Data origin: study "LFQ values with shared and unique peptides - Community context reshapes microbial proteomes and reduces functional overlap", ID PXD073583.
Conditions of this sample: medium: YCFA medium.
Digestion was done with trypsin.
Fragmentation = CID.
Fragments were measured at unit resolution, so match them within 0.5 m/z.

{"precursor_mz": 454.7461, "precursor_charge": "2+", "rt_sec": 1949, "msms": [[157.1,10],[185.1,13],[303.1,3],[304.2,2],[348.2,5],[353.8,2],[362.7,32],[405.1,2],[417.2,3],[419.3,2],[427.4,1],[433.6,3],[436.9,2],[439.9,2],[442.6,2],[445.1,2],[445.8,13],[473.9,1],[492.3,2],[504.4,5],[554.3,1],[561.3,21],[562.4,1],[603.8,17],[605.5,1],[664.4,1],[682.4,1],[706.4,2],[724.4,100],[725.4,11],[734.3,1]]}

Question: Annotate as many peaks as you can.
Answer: [(417.2, "y3+"), (504.4, "y4+"), (561.3, "y5+"), (724.4, "y6+"), (362.7, "y6++"), (185.1, "b2+"), (348.2, "b3+"), (405.1, "b4+"), (492.3, "b5+"), (157.1, "y1-H2O+ or a2+"), (445.8, "prec-H2O++"), (562.4, "y5+ 13C"), (725.4, "y6+ 13C")]

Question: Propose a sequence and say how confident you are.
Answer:
#1 AIYGSLER, confident

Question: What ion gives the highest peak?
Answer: Ion: y6+. m/z: 724.4. Corresponds to the last 6 residues (YGSLER), charge 1+.